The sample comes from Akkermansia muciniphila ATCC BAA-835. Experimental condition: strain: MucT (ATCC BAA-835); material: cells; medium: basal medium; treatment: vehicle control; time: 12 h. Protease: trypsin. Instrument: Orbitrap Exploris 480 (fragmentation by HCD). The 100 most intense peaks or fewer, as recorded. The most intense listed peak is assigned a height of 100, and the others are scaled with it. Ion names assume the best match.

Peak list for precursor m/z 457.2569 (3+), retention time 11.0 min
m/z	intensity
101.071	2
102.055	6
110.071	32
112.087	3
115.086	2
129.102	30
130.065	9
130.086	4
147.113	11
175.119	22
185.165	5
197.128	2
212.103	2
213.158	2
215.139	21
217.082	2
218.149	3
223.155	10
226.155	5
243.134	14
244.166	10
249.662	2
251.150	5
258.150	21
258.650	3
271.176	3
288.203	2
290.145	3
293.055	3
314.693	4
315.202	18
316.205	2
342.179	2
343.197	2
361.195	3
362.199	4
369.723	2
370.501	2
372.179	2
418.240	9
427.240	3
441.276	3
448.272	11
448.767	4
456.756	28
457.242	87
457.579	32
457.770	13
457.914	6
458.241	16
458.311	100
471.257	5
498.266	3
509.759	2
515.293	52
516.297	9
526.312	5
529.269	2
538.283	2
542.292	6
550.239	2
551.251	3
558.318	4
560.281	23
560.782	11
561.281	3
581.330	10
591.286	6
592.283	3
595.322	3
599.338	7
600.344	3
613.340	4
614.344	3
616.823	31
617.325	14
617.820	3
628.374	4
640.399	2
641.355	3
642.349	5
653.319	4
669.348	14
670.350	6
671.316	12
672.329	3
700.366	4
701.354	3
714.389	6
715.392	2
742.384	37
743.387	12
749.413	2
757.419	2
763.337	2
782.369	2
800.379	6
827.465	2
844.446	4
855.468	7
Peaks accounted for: y1 (175.119), y2 (290.145), y3 (418.240), y4 (515.293), y4++ (258.150), y5 (628.374), y5++ (314.693), y6 (757.419), y7 (844.446), b4 (427.240), b5 (526.312), b6 (613.340), b7 (742.384), b8 (855.468), y4-NH3 (498.266), a7 (714.389), imm. E (102.055), imm. R-NH3 (112.087), y4++ iso1 (258.650), y4 iso1 (516.297), b6 iso1 (614.344), a7 iso1 (715.392), b7 iso1 (743.387)
Candidate: GNRVVSELPKDR
Certainty: confident
Close rivals: -
PTMs: none | Molecular formula: C57H100N20O19 | Theoretical neutral mass: 1368.7474 Da | Precursor error: +1.1 ppm | Matched intensity: 23% | Bond coverage: 8 of 11 | Taxon: Akkermansia muciniphila | Order not shown by the fragments: G1-V4